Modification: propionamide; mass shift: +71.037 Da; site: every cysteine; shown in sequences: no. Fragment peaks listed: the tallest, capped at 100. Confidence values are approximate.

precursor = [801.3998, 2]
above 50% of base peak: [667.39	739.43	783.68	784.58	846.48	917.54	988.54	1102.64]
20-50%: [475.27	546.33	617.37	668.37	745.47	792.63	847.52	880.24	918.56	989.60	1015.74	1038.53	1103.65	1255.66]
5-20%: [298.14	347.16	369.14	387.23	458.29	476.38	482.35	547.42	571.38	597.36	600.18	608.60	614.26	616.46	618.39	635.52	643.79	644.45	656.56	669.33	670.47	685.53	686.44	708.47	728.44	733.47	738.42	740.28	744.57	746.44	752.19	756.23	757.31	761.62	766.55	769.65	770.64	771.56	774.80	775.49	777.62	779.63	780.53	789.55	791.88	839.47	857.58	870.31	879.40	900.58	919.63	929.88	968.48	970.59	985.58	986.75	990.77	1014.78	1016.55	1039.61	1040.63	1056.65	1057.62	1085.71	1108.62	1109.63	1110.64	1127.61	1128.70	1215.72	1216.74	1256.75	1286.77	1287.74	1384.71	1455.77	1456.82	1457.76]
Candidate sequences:
  EWALNAATQAAQEAK 0.99
Mods: none
Bonds covered: 13 of 14
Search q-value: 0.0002
Precursor neutral mass: 1600.785 Da
Assignments:
  347.16 y3
  475.27 y4
  546.33 y5
  617.37 y6
  745.47 y7
  846.48 y8
  917.54 y9
  988.54 y10
  1102.64 y11
  1215.72 y12
  608.60 y12++
  1286.77 y13
  387.23 b3
  614.26 b5
  685.53 b6
  857.58 b8
  985.58 b9
  1056.65 b10
  1127.61 b11
  1255.66 b12
  1384.71 b13
  1455.77 b14
  458.29 y4-NH3
  900.58 y9-NH3
  970.59 y10-H2O
  1085.71 y11-NH3
  298.14 b2-H2O
  369.14 b3-H2O
  482.35 b4-H2O
  597.36 b5-NH3
  667.39 b6-H2O
  738.42 b7-H2O
  739.43 b7-NH3
  839.47 b8-H2O
  968.48 b9-NH3
  1038.53 b10-H2O
  1109.63 b11-H2O
  792.63 parent-H2O++
  476.38 y4 isotope
  547.42 y5 isotope
  618.39 y6 isotope
  686.44 b6 isotope
  740.28 b7-NH3 isotope
  746.44 y7 isotope
  847.52 y8 isotope
  918.56 y9 isotope
  989.60 y10 isotope
  1039.61 b10-H2O isotope
  1057.62 b10 isotope
  1103.65 y11 isotope
  1110.64 b11-H2O isotope
  1216.74 y12 isotope
  1256.75 b12 isotope
  1287.74 y13 isotope
  1456.82 b14 isotope

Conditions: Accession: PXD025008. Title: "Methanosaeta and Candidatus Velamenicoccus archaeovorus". Recorded for this sample: run type: fraction series; organism: Methanosaeta and Candidatus Velamenicoccus archaeovorus (enrichment culture); material: cells; medium: methanogenic medium with limonene as carbon source; extract: 10 000 S pellet (10kS cells); fraction: gel slice 02. The proteins underwent trypsin digestion. The spectra come from LTQ Orbitrap Velos, and fragmentation was by CID. The fragment scans are low resolution (about ±0.5 m/z).